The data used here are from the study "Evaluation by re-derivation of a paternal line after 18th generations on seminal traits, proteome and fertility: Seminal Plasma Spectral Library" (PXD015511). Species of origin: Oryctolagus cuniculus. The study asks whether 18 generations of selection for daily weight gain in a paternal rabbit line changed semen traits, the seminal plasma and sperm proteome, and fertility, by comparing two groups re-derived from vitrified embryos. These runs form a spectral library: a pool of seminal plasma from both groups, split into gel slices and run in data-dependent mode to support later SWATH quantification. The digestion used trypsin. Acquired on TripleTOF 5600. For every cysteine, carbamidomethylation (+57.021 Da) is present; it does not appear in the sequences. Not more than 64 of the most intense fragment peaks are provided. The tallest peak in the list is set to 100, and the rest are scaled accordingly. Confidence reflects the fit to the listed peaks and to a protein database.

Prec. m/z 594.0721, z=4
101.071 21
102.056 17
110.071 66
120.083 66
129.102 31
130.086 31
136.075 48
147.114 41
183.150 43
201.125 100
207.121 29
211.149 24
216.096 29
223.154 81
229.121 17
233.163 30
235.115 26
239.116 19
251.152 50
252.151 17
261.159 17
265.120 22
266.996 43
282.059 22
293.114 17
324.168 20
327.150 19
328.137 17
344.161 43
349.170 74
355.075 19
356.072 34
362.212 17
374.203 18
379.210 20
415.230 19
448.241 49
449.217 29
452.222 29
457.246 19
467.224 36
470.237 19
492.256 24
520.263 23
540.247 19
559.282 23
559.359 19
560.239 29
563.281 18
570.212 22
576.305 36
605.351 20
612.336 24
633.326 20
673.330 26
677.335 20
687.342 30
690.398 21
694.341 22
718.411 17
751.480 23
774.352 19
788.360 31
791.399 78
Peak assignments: y1 +K 147.11, y3 +SD 349.17, y4 +V 448.24, y5 +Q 576.31, y7 +SQ 791.40, b2 +HI 251.15, b4 +TD 467.22, y1-18 129.10, y1-17 130.09, y5-17 559.28, y6-17 687.34, y7-17 774.35, b4-18 449.22, b6-18 690.40, b11-18^2+ 612.34, a2 223.15, SQQ internal 344.16, FLT internal 362.21, ISQQ internal 457.25, immonium Q 101.07, immonium E 102.06, immonium H 110.07, immonium F 120.08
Best candidate: HITDKIFLTTAEVISQQVSDK
Conf.: 90%
Other contenders: -
Modified residues: none
Chemical formula: C105H173N27O35
Calculated monoisotopic mass: 2372.2587 Da
Bonds covered: 7 of 20
Protein's organism: Oryctolagus cuniculus
Observed mass: 2372.259 Da
Residues whose order the peaks leave open: H1-I2, T3-D4, K5-I14, S15-Q16, S19-D20